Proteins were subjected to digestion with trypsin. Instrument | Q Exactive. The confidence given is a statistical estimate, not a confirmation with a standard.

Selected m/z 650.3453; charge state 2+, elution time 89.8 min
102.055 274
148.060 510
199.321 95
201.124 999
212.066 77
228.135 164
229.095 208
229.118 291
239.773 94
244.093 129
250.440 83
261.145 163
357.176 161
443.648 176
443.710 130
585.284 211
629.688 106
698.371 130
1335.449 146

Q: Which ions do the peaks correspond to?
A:
imm(E)	102.06
y1	148.06
a2	201.12
LN internal	228.14
NN internal	229.10
b2	229.12
NE internal	244.09
y2	261.15
LNE internal	357.18
b5	585.28
b6	698.37

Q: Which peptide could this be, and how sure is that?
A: {"DILNEINNLIE": "almost certain"}

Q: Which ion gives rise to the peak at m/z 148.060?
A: The peak at m/z 148.060 is assigned to y1, which represents the last residue (E), charge 1+.

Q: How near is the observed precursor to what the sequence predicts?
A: A theoretical m/z of 650.3432 puts the error at +3.3 ppm.

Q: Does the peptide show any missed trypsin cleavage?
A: The peptide contains none.